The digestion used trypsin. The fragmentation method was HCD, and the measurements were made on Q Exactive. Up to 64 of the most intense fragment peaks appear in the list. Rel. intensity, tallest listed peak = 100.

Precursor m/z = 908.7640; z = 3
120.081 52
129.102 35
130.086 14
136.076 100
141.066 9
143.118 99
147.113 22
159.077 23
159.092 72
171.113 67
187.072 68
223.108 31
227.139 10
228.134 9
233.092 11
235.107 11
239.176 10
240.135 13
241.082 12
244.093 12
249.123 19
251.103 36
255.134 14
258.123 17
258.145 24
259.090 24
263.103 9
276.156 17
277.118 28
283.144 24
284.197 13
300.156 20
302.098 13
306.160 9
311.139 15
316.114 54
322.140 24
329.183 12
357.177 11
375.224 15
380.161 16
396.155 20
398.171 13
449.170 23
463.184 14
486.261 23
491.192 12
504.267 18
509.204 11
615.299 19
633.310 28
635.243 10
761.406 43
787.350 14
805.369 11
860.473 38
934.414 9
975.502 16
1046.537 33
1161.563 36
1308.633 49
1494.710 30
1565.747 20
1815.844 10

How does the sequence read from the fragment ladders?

The precursor's neutral mass is 2723.270 Da, given m/z 908.7640 and charge 3+.

The y ions, taken from the C-terminus, build up from water plus a proton (19.018):
y1 147.113: +128.095 = K
y2 276.156: +129.043 = E
y3 375.224: +99.068 = V
y4 504.267: +129.043 = E
y5 633.310: +129.043 = E
y6 761.406: +128.096 = K
y7 860.473: +99.067 = V
y8 975.502: +115.029 = D
y9 1046.537: +71.035 = A
y10 1161.563: +115.026 = D
y11 1308.633: +147.070 = F
y12 1494.710: +186.077 = W
y13 1565.747: +71.037 = A
y15 1815.844: +250.097 = a gap, perhaps S + Y
Spacing between the final y ion and MH+: 908.43 = a gap that this step does not resolve

b series, N-terminal residue first, counted from a proton (1.007):
b2 171.113: +170.106 = a gap, perhaps A + V, or G + L/I
b3 284.197: +113.084 = L/I

Between the cleavages of b 284.197 and y 1815.844, by the precursor mass: 625.24 = a gap that this step does not resolve

Partial sequence: <gap 170.106>L<gap 625.24><gap 250.097>AWFDADVKEEVEK. Each L may be isoleucine.

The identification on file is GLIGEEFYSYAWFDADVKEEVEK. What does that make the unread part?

- GL: calculated 170.106, observed 170.106
- GEEFY: calculated 625.238, observed 625.24
- SY: calculated 250.095, observed 250.097
Total: 2723.264 Da calculated, 2723.270 Da from the precursor.

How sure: 0.99
Ion assignments: immonium Y (136.076), a2+ (143.118), immonium W (159.092), internal GE (187.072), b2+ (171.113), internal GEE (316.114), immonium F (120.081), y11+ (1308.633), y6+ (761.406), y7+ (860.473), internal YS (251.103), y10+ (1161.563), y1-H2O+ (129.102), y9+ (1046.537), internal YS-CO (223.108), y12+ (1494.710), y5+ (633.310), internal EF (277.118), internal SYA (322.140), internal FY-CO (283.144), y2-H2O+ (258.145), internal GE-CO (159.077), internal FDAD (449.170), y4-H2O+ (486.261), y1+ (147.113), y13+ (1565.747), internal IGE (300.156), y5-H2O+ (615.299), internal EF-CO (249.123), y4+ (504.267), y2+ (276.156), internal AW (258.123), internal FYS-H2O (380.161), y8+ (975.502), internal FY (311.139), y3+ (375.224), y1-NH3+ (130.086), internal GEEF (463.184), internal DAD (302.098), internal FYS (398.171), b3+ (284.197), internal YS-H2O (233.092), internal YA (235.107), y15+ (1815.844), internal FD (263.103)